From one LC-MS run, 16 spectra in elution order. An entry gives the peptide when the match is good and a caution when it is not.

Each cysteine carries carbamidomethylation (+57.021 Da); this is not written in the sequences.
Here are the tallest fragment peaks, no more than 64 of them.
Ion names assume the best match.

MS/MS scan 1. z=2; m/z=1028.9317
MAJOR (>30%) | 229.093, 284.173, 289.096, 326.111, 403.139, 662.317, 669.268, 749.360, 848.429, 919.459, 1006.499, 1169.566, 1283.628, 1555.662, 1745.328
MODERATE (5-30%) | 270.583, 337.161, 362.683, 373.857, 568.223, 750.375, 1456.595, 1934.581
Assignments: 568.223 [y4]; 669.268 [y5 +T]; 1555.662 [y13]; 289.096 [b2 +CQ]; 403.139 [b3 +N]
Leading candidate: CQNVTNNNESNITCCTK (probable)
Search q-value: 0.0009
Precursor neutral mass: 2055.849 Da

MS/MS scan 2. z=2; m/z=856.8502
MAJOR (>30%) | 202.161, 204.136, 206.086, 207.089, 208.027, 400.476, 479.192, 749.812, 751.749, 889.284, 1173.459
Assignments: 204.136 [y2 +GK]; 479.192 [y4 +CD]; 1173.459 [y9]; 749.812 [y12++ +HST]
Leading candidate: VDHSTCYLEECDGK (probable)
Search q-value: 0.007
Precursor neutral mass: 1711.686 Da

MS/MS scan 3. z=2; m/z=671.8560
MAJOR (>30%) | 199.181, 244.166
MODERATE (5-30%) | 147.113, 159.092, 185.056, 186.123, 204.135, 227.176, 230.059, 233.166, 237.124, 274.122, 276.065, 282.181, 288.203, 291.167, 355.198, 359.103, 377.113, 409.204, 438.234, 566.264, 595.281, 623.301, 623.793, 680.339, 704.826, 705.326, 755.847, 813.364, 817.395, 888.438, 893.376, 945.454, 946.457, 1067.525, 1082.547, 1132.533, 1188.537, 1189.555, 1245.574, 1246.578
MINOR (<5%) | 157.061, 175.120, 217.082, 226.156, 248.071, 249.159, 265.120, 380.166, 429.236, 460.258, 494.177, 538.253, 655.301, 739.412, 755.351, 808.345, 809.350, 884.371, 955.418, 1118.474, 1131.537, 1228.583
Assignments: 147.113 [y1 +K]; 739.412 [y6]; 1082.547 [y9 +DEV]; 233.166 [a2]
Leading candidate: LFDEVELNHVK (probable)
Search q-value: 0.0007
Precursor neutral mass: 1341.697 Da
Likely also present: IICDTYGGWGAHGGGAFSGK, 3+, precursor 670.98. Ions: 204.135 [y2]; 227.176 [b2]; 291.167 [y3]; 438.234 [y4]; 680.339 [y8]; 817.395 [y9]; 888.438 [y10]; 945.454 [y11]; 1131.537 [y12]; 1245.574 [y14]

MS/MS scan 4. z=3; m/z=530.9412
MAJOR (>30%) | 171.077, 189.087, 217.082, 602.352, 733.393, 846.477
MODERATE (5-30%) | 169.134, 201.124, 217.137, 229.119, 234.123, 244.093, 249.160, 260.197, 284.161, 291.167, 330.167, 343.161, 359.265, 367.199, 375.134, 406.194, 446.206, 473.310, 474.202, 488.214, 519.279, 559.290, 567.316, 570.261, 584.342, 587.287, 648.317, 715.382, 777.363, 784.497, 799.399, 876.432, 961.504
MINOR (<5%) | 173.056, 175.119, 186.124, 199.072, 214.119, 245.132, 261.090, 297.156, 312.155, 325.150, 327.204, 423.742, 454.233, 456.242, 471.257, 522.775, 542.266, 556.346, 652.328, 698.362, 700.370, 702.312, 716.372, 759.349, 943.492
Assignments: 291.167 [y3 +GSK]; 406.194 [y4 +D]; 519.279 [y5 +L]; 648.317 [y6 +E]; 777.363 [y7 +E]; 876.432 [y8 +V]; 471.257 [b4]; 584.342 [b5 +L]; 715.382 [b6 +M]; 943.492 [b8 +VE]; 759.349 [y7-H2O]; 454.233 [b4-NH3]; 567.316 [b5-NH3]; 284.161 [b5-NH3++]; 698.362 [b6-NH3]; 556.346 [a5]
Leading candidate: KIDNLMVEELDGSK (probable)
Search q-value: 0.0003
Precursor neutral mass: 1589.802 Da
Likely also present: TDLMENVIK, 2+, precursor 531.78. Ions: 217.082 [b2]; 260.197 [y2]; 330.167 [b3]; 359.265 [y3]; 473.310 [y4]; 602.352 [y5]; 733.393 [y6]; 846.477 [y7]; 961.504 [y8]

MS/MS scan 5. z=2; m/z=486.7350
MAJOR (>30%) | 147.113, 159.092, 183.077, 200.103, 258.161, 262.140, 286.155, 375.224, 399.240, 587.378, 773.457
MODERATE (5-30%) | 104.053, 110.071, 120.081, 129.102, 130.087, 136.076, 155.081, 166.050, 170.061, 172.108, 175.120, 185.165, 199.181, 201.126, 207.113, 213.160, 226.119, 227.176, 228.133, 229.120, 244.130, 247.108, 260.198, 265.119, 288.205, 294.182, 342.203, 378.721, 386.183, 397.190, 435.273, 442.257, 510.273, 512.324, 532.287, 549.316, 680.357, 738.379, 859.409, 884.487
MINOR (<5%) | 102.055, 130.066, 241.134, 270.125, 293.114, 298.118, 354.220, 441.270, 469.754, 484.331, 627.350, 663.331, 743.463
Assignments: 175.120 [y1 +R]; 288.205 [y2 +L]; 435.273 [y3 +F]; 549.316 [y4 +N]; 680.357 [y5 +M]; 293.114 [b2 +EY]; 532.287 [y4-NH3]; 663.331 [y5-NH3]; 102.055 [a1]; 265.119 [a2]; 104.053 [immonium M]; 120.081 [immonium F]; 136.076 [immonium Y]
Leading candidate: EYMNFLR (probable)
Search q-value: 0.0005
Precursor neutral mass: 971.455 Da

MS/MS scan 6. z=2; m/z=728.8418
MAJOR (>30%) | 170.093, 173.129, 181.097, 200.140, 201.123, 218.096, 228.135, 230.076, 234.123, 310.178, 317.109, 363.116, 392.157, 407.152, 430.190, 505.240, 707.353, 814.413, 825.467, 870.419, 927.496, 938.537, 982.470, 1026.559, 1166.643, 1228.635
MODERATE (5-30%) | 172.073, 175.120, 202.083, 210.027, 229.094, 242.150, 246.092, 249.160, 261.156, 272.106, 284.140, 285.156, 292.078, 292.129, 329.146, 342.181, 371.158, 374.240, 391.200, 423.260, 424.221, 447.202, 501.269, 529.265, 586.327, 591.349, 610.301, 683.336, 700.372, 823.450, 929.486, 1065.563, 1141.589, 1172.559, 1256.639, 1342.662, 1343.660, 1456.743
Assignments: 261.156 [y2 +NK]; 424.221 [y3 +Y]; 610.301 [y4 +W]; 707.353 [y5 +P]; 870.419 [y6 +Y]; 246.092 [b2 +NM]; 218.096 [a2]
Leading candidate: NMNNLYPWYNK (probable)
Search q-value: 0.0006
Precursor neutral mass: 1455.669 Da

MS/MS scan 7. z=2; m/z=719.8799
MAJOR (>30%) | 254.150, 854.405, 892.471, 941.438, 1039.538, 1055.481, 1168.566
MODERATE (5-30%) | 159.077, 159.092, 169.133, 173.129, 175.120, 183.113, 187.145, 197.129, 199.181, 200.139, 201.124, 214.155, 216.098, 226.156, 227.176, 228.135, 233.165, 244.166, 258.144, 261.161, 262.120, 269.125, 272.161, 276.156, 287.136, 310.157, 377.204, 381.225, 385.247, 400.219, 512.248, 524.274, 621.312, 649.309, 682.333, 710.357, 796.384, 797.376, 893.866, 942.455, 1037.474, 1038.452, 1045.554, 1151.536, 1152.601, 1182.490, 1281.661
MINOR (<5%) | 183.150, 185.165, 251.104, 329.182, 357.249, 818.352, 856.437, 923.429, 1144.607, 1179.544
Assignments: 244.166 [y2 +PK]; 381.225 [y3 +H]; 682.333 [y5 +WD]; 892.471 [y7 +PL]; 1039.538 [y8 +F]; 159.077 [b2 +AS]; 287.136 [b3 +Q]; 400.219 [b4 +I]; 226.156 [y2-H2O]; 269.125 [b3-H2O]; 159.092 [immonium W]
Leading candidate: ASQIFPLWDHPK (secure)
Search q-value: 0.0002
Precursor neutral mass: 1437.745 Da

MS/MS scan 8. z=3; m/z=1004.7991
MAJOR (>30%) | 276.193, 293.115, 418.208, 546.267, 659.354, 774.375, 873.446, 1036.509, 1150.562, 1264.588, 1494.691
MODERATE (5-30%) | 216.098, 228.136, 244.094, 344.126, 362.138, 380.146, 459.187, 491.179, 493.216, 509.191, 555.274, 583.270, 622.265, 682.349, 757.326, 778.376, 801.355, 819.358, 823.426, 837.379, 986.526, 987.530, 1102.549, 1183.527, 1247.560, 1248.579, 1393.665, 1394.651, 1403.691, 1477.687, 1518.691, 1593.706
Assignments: 418.208 [y3 +NER]; 546.267 [y4 +Q]; 659.354 [y5 +I]; 774.375 [y6 +D]; 873.446 [y7 +V]; 1036.509 [y8 +Y]; 1150.562 [y9 +N]; 1264.588 [y10 +N]; 1494.691 [y12 +TE]; 380.146 [b3 +ESY]; 509.191 [b4 +E]; 622.265 [b5 +L]; 837.379 [b7 +NT]; 1518.691 [b13]; 1247.560 [y10-NH3]; 362.138 [b3-H2O]; 491.179 [b4-H2O]; 819.358 [b7-H2O]; 216.098 [int(NT)]; 228.136 [int(LN)]; 244.094 [int(EN)]; 293.115 [int(YE)]; 459.187 [int(TENN)]
Leading candidate: ESYELNTPIENEVTENNYVDIQNER (secure)
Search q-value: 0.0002
Precursor neutral mass: 3011.375 Da

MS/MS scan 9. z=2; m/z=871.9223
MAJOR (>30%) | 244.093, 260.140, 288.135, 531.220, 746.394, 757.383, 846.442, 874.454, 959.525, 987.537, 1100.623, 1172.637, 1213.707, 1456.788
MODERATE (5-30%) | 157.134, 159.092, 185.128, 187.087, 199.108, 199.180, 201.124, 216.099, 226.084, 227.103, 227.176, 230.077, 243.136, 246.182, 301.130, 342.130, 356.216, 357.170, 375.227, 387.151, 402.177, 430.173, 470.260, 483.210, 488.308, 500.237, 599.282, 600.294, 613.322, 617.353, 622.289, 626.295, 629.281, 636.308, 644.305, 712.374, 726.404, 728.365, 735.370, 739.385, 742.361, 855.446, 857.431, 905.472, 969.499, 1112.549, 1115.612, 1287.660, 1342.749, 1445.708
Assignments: 246.182 [y2 +VK]; 622.289 [y5 +SEC]; 735.370 [y6 +L]; 905.472 [y8 +GL]; 1115.612 [y10 +PL]; 1172.637 [y11 +G]; 1287.660 [y12 +D]; 757.383 [y14++ +PE]; 230.077 [b2 +DN]
Leading candidate: DNPEDGPLGLLSECVK (probable)
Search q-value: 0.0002
Precursor neutral mass: 1741.830 Da
Likely also present: TWNELLLQEEIEVK, 2+, precursor 872.47. Ions: 288.135 [b2]; 375.227 [y3]; 402.177 [b3]; 488.308 [y4]; 531.220 [b4]; 617.353 [y5]; 644.305 [b5]; 746.394 [y6]; 874.454 [y7]; 987.537 [y8]; 1100.623 [y9]; 1213.707 [y10]; 1342.749 [y11]; 1456.788 [y12]

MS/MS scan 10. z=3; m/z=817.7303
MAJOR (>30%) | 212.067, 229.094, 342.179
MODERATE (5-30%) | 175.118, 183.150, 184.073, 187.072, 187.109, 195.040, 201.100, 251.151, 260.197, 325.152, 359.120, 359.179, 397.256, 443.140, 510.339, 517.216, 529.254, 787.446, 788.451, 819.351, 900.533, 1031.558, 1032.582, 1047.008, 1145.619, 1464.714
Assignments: 260.197 [y2 +IK]; 397.256 [y3 +H]; 510.339 [y4 +I]; 787.446 [y6 +NY]; 900.533 [y7 +L]; 1031.558 [y8 +M]; 1145.619 [y9 +N]; 229.094 [b2 +NN]; 342.179 [b3 +I]; 212.067 [b2-NH3]; 325.152 [b3-NH3]; 201.100 [a2]; 251.151 [int(IH)]; 359.120 [int(QDD)]
Leading candidate: NNIQDDTYDLNNMLNYIHIK (probable)
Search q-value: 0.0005
Precursor neutral mass: 2450.169 Da

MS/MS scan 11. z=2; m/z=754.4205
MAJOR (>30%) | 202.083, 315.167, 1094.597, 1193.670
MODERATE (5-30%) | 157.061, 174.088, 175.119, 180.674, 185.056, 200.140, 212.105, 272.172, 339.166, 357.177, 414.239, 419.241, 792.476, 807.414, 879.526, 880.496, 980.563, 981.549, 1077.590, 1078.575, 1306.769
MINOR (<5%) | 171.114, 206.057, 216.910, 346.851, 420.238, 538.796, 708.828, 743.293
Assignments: 175.119 [y1 +R]; 272.172 [y2 +P]; 419.241 [y3 +F]; 792.476 [y6 +FLL]; 980.563 [y8 +TS]; 1094.597 [y9 +N]; 1193.670 [y10 +V]; 202.083 [b2 +SN]; 315.167 [b3 +I]; 414.239 [b4 +V]; 538.796 [y9-H2O++]; 185.056 [b2-NH3]; 174.088 [a2]
Leading candidate: SNIVNTSFLLFPR (secure)
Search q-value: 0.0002
Precursor neutral mass: 1506.826 Da

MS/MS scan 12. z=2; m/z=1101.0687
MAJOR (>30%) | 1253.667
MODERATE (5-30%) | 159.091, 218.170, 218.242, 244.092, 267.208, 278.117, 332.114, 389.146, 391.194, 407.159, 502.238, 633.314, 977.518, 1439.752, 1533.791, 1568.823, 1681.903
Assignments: 1253.667 [y10]; 1439.752 [y12 +SV]; 1568.823 [y13 +E]; 1681.903 [y14 +I]; 244.092 [b2 +EN]; 407.159 [b3 +Y]; 633.314 [b5 +LI]; 389.146 [b3-H2O]; 502.238 [b4-H2O]; 391.194 [int(NYL)]
Leading candidate: ENYLIESVPAIQYPYVFR (probable)
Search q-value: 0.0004
Precursor neutral mass: 2200.123 Da

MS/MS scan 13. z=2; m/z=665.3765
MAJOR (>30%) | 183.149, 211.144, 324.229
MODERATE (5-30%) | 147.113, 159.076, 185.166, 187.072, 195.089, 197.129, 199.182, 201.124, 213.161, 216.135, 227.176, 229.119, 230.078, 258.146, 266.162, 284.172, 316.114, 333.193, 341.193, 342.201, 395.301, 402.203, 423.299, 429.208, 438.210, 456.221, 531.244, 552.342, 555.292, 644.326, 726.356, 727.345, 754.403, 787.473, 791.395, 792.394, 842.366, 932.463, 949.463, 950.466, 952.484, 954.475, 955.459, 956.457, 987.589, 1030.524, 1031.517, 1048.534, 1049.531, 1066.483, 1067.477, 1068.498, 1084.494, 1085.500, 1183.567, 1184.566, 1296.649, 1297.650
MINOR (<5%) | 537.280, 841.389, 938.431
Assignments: 147.113 [y1 +K]; 333.193 [y2 +W]; 787.473 [y6]; 987.589 [y8 +SI]; 230.078 [b2 +DN]
Leading candidate: DNLSIIDIIWK (probable)
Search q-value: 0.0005
Precursor neutral mass: 1328.738 Da
Likely also present: SKGEELFTGVVPILVELDGDVNGHK, 4+, precursor 663.85. Ions: 216.135 [b2]; 284.172 [y2]; 341.193 [y3]; 531.244 [b5]; 644.326 [b6]; 726.356 [y7]; 791.395 [b7]; 949.463 [b9]; 1048.534 [b10]

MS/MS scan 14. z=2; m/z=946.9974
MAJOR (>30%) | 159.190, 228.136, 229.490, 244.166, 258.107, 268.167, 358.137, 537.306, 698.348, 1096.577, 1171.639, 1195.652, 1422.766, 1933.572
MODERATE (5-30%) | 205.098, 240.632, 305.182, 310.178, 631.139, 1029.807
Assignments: 310.178 [y2 +YK]; 537.306 [y4 +NL]; 1096.577 [y9]; 1195.652 [y10 +V]; 1422.766 [y12 +NI]; 358.137 [b3 +NDQ]; 698.348 [b6 +LNI]; 228.136 [int(LN)]
Leading candidate: NDQLNIVTDMIVNLYK (probable)
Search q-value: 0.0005
Precursor neutral mass: 1891.980 Da

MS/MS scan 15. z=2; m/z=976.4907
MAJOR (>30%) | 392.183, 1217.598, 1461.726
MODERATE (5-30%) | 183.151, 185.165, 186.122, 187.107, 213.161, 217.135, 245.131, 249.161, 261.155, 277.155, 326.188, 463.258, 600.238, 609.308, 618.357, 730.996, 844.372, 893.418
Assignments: 618.357 [y5]; 893.418 [y7 +CD]; 1217.598 [y10 +PNL]; 609.308 [y10++]; 1461.726 [y12 +PF]; 277.155 [b2 +YL]; 392.183 [b3 +D]; 249.161 [a2]; 245.131 [int(IM)]
Leading candidate: YLDVPFPNLCDIMNLK (probable)
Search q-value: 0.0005
Precursor neutral mass: 1950.967 Da

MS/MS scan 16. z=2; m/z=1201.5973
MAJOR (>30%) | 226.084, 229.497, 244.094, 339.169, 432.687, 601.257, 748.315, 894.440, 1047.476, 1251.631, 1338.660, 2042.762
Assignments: 894.440 [y7]; 1251.631 [y10 +PFL]; 1338.660 [y11 +S]; 244.094 [b2 +EN]; 226.084 [b2-H2O]; 339.169 [b3-H2O]; 601.257 [b5-H2O]; 748.315 [b6-H2O]; 1047.476 [b9-NH3]
Leading candidate: ENLFDFANISPFLNNYLNEK (uncertain)
Precursor neutral mass: 2401.180 Da

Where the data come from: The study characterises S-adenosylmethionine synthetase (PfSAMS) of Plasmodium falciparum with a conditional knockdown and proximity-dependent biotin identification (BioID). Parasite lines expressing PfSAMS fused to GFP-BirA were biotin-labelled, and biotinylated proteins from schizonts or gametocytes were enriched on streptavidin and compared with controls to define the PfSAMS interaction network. enzyme=trypsin. For these spectra the fragmentation method was HCD.